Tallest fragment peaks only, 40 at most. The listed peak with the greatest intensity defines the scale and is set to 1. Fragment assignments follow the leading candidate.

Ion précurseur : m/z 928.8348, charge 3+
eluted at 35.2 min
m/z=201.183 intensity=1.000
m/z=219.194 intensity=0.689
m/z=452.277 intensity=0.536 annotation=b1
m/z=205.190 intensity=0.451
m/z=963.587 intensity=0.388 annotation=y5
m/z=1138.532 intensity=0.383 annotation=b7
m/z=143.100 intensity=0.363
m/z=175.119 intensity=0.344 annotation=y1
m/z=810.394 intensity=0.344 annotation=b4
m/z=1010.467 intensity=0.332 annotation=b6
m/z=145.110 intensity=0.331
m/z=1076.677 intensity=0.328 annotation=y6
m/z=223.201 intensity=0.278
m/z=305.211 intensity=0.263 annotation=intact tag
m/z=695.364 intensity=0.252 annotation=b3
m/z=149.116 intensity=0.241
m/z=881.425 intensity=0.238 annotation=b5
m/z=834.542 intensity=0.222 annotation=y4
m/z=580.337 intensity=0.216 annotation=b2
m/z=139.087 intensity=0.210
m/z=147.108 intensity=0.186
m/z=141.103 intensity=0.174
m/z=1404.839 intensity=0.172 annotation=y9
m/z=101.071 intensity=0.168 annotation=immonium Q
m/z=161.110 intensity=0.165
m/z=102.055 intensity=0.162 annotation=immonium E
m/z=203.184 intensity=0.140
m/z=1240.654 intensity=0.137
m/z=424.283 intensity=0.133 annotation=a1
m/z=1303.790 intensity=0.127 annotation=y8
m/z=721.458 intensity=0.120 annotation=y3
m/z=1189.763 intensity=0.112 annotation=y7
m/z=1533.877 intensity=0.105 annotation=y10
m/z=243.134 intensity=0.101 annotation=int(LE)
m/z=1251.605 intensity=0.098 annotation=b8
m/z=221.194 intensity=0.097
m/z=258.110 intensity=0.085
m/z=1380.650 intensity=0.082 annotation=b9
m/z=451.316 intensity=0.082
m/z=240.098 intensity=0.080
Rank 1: [iTRAQ8plex]-FQDDAEQLETNLLELNK[iTRAQ8plex]R
Chance of being right: 99%
Modified residues: an iTRAQ 8-plex tag on the N-terminus and an iTRAQ 8-plex tag on K17; Molecular formula: C107[13C]14H198N32[15N]2O40; Matched intensity: 53%; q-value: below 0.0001; Observed mass: 2783.483 Da

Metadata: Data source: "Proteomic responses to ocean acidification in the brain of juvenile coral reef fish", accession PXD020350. Source organism: Acanthochromis polyacanthus. Experimental condition: material: whole brain; time: juvenile, 5 weeks old; extract: protein, tryptic peptides, SCX fractionated; mixed channels: control and elevated CO2 (short-term, long-term, inter-generational) for sensitive and tolerant parental phenotypes. Proteolysis: trypsin. These spectra were measured on Q Exactive HF.